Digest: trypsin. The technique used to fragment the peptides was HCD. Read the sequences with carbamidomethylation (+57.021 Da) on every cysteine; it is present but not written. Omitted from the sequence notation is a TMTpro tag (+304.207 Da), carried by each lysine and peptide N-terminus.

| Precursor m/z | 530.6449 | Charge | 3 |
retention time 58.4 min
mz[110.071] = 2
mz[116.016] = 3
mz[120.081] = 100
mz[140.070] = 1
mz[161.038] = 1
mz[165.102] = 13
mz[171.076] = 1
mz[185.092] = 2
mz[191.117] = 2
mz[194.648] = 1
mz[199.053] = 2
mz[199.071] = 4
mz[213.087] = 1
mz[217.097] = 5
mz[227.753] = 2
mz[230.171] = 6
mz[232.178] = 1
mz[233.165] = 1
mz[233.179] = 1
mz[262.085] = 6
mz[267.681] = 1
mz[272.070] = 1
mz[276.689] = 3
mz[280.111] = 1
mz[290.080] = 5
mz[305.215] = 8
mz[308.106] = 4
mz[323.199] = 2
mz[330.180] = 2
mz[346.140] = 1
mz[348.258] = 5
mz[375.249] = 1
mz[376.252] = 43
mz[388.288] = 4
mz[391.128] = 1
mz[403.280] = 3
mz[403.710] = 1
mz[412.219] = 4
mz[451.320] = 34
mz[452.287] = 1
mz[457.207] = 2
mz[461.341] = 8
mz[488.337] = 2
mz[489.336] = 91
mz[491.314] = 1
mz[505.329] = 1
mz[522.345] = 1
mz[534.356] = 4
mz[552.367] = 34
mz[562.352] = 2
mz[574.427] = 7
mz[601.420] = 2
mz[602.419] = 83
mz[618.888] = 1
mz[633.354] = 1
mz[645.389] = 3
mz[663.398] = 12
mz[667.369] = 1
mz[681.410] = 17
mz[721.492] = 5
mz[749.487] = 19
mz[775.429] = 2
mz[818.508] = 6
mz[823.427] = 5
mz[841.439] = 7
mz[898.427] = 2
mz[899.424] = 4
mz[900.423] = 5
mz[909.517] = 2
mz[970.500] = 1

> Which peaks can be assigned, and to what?
451.320 = y1; 552.367 = y2; 276.689 = y2²⁺; 681.410 = y3; 841.439 = y4; 376.252 = b1; 489.336 = b2; 602.419 = b3; 749.487 = b4; 909.517 = b5; 534.356 = y2-H2O; 267.681 = y2-H2O²⁺; 663.398 = y3-H2O; 823.427 = y4-H2O; 412.219 = y4-H2O²⁺; 970.500 = y5-H2O; 348.258 = a1; 461.341 = a2; 574.427 = a3; 721.492 = a4; 262.085 = int(CE-CO); 272.070 = int(CE-H2O); 280.111 = int(FC-CO); 290.080 = int(CE); 308.106 = int(FC); 391.128 = int(CET); 120.081 = immonium F; 305.215 = tag ion

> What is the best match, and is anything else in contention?
AIIFCETK
Confidence: very strong, 99%